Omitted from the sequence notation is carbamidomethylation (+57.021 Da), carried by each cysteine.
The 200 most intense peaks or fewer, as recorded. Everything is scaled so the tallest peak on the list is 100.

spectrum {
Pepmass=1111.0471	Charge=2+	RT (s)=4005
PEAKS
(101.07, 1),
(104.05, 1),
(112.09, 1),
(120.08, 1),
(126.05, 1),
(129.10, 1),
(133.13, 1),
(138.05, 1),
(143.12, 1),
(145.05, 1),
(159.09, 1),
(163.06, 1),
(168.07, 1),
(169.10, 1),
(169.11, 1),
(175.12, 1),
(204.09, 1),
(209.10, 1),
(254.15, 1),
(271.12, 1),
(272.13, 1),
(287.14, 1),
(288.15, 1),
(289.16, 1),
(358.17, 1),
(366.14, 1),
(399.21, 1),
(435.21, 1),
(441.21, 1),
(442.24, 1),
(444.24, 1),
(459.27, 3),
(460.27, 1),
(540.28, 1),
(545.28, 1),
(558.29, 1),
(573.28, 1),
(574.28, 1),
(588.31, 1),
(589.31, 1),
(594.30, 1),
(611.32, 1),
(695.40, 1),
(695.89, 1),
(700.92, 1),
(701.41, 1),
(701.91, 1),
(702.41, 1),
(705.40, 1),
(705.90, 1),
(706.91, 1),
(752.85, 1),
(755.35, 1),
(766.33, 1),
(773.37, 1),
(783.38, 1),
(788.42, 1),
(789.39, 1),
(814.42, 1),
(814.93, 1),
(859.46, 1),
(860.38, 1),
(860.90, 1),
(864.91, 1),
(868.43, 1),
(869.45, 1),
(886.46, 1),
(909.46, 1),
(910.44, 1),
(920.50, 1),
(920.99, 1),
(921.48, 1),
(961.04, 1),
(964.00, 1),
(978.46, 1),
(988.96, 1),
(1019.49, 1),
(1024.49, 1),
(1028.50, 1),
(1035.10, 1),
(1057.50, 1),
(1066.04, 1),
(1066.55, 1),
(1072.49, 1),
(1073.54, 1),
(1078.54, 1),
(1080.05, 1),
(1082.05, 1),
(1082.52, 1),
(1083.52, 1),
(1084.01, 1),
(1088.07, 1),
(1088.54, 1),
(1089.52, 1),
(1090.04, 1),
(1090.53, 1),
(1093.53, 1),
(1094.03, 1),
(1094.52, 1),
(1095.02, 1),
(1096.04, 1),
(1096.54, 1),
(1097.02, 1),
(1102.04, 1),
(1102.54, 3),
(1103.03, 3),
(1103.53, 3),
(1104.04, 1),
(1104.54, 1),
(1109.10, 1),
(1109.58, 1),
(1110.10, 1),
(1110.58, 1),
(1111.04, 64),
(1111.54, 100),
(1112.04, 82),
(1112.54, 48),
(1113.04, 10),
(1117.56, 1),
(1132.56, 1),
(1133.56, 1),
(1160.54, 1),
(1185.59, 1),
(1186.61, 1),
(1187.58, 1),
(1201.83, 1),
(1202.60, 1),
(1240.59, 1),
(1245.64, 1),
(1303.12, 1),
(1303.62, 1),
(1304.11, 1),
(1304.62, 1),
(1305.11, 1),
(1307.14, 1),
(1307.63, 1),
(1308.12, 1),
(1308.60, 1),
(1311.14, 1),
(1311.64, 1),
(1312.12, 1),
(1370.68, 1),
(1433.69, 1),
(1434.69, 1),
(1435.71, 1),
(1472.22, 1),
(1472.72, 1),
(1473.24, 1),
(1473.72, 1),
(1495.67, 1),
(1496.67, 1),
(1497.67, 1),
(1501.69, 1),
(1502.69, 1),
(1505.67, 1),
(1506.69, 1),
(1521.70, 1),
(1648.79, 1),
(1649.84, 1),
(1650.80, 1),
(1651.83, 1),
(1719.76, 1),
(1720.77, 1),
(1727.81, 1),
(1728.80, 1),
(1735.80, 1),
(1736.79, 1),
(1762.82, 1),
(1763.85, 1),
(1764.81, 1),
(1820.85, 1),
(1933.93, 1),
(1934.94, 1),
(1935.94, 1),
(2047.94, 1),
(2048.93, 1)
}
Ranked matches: {"MRGVESQGMLLCASIEGINR": "99%"}
Formula: C90H157N29O30S3
Intensity explained: 85%
Cleavages seen: 12 of 19
Source protein: Tyrosine--tRNA ligase, cytoplasmic (YARS1, P54577)
Residues: 431-450
Precursor neutral mass: 2220.080 Da
Order taken from the database: M1-R2, G3-V4, S6-M9, S14-I15, G17-I18
Ion assignments: 101.07 immonium Q, 104.05 immonium M, 112.09 immonium R-17, 175.12 y(1), 271.12 b(2)-17, 272.13 y(2)-17, 288.15 b(2), 289.16 y(2), 442.24 y(4)-17, 444.24 b(4), 459.27 y(4), 460.27 y(4)+i, 545.28 a(5), 573.28 b(5), 574.28 b(5)+i, 588.31 y(5), 589.31 y(5)+i, 788.42 y(7), 859.46 y(8), 1019.49 y(9), 1072.49 b(10)-17, 1089.52 b(10), 1090.53 b(10)+i, 1102.04 parent-18^2, 1102.54 parent-17^2, 1103.03 parent-17^2+i, 1103.53 parent-17^2+2i, 1104.04 parent-17^2+3i, 1111.04 parent^2, 1111.54 parent^2+i, 1112.04 parent^2+2i, 1112.54 parent^2+3i, 1132.56 y(10), 1133.56 y(10)+i, 1185.59 b(11)-17, 1202.60 b(11), 1245.64 y(11), 1433.69 b(13), 1434.69 b(13)+i, 1502.69 b(14)-18, 1648.79 y(15), 1762.82 b(16), 1933.93 y(18), 1934.94 y(18)+i, 1935.94 y(18)+2i

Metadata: The sample is from Homo sapiens. Experimental condition: extract: whole proteome; method: triplex SILAC (light/medium/heavy), basic reversed-phase fractionation, Q Exactive; silac mix: light lenalidomide 1 uM, medium lenalidomide 10 uM, heavy DMSO; fraction: 14. The digestion used trypsin. Method used for fragmentation: HCD.